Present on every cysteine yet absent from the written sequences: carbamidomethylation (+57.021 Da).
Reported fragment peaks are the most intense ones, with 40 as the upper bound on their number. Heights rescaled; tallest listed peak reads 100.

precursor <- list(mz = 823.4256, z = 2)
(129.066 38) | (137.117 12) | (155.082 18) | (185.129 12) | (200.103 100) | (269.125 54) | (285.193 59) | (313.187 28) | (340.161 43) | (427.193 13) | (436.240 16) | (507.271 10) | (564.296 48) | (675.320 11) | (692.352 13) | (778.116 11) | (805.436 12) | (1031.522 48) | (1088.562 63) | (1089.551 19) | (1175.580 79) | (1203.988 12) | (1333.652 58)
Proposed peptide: AGAISASGPELQGAGHSK[Label:13C(6)15N(2)]
Estimated confidence: near certain, 99%
Formula: C62[13C]6H112N20[15N]2O25
Calculated mass: 1644.8311 Da
Error: +3.4 ppm
Matched intensity: 81%
Residues whose order the peaks leave open: A1-G2, S5-A6, P9-E10, G15-K18
Peak assignments:
ion	m/z
b(3)	200.103
y(12)	1175.580
y(11)	1088.562
a(4)	285.193
y(14)	1333.652
y(10)	1031.522
y(6)	564.296
b(2)	129.066
b(4)	313.187
internal GP	155.082
y(4)	436.240
y(7)	692.352
internal AI	185.129
y(1)-H2O	137.117
y(8)	805.436
y(7)-NH3	675.320
y(5)	507.271

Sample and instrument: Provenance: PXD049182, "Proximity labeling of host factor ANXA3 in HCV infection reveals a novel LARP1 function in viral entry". Sample conditions: organism: Homo sapiens; hepatitis C virus; strain: Huh7.5; material: cell lysate streptavidin pull-down; extract: biotinylated proteins, streptavidin enrichment, in-gel trypsin digest. The peptides come from proteins digested with trypsin. Fragment spectra were generated by HCD and measured on Q Exactive.